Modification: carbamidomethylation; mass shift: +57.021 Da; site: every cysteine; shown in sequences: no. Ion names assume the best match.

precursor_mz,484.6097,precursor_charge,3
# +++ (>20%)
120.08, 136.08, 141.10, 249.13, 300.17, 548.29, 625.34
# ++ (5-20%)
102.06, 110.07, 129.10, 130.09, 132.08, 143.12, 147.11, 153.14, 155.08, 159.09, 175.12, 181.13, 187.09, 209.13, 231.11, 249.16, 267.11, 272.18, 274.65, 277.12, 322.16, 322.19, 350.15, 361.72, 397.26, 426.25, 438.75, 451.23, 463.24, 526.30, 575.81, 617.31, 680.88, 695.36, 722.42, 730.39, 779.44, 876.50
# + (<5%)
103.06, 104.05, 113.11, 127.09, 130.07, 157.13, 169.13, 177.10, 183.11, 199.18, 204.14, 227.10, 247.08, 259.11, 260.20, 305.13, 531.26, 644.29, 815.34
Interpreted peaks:
147.11 → y1
260.20 → y2
397.26 → y3
526.30 → y4
722.42 → y6
361.72 → y6(2+)
779.44 → y7
876.50 → y8
438.75 → y8(2+)
300.17 → b2
463.24 → b3
730.39 → b6
129.10 → y1-18
130.09 → y1-17
272.18 → a2
102.06 → immonium E
110.07 → immonium H
136.08 → immonium Y
159.09 → immonium W
Top hit: IWYLPGPVEHIK (0.99)
Modified residues: none
Chemical formula: C72H106N16O16
Calculated mass: 1450.7973 Da
Precursor error: +6.9 ppm
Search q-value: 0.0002
From protein: Uncharacterized protein (CAALFM_C105210CA, A0A1D8PDG9)
Position in protein: 212-223
Protein's organism: Candida albicans
Precursor neutral mass: 1450.807 Da
Order not shown by the fragments: I1-W2, P7-V8

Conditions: Taxonomy: Candida albicans. Recorded for this sample: material: isolated mitochondria; extract: FASP trypsin digest. Cleaved with trypsin. Instrument: LTQ Orbitrap Elite; fragmentation: HCD.